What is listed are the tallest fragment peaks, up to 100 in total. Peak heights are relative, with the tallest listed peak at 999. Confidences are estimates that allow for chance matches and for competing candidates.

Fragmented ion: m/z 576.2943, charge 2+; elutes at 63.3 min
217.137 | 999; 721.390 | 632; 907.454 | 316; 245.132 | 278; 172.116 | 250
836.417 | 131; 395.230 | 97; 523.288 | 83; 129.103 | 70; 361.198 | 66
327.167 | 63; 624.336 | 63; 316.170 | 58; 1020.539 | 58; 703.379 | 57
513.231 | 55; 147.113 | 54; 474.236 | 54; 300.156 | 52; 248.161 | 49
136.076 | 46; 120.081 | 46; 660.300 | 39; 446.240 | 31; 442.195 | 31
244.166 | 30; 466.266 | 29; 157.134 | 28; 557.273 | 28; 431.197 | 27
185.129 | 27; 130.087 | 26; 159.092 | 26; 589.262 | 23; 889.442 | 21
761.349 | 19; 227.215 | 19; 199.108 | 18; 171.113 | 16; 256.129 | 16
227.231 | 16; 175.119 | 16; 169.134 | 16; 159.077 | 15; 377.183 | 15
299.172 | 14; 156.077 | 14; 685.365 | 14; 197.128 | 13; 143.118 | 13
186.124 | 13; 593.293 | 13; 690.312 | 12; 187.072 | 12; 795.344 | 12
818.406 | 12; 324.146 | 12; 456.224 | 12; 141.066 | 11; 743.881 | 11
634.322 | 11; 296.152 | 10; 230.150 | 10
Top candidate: MLADPTGAFTK - near certain
Modifications: none | Molecular formula: C51H82N12O16S | Precursor error: +4.2 ppm | Matched intensity: 81% | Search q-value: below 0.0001 | Source protein: Peroxiredoxin-5 (prdx5, Q502C8) | Protein's organism: Danio rerio | Observed mass: 1150.574 Da | Order not fixed by the main ion series: none
Fragment matches: 147.113 [y(1) +K]; 248.161 [y(2) +T]; 395.230 [y(3) +F]; 466.266 [y(4) +A]; 523.288 [y(5) +G]; 624.336 [y(6) +T]; 721.390 [y(7) +P]; 361.198 [y(7)^2]; 836.417 [y(8) +D]; 907.454 [y(9) +A]; 1020.539 [y(10) +L]; 245.132 [b(2) +ML]; 316.170 [b(3) +A]; 431.197 [b(4) +D]; 129.103 [y(1)-H2O]; 130.087 [y(1)-NH3]; 230.150 [y(2)-H2O]; 703.379 [y(7)-H2O]; 818.406 [y(8)-H2O]; 889.442 [y(9)-H2O]; 217.137 [a(2)]; 141.066 [int(TG-H2O)]; 157.134 [int(LA-CO)]; 159.077 [int(TG)]; 171.113 [int(PT-CO)]; 185.129 [int(LA)]; 187.072 [int(AD)]; 199.108 [int(PT)]; 256.129 [int(PTG)]; 300.156 [int(LAD)]; 327.167 [int(PTGA)]; 377.183 [int(TGAF)]; 474.236 [int(PTGAF)]; 120.081 [immonium F]

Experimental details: The sample under study is from Danio rerio. Digestion protease: trypsin. The fragmentation method was HCD.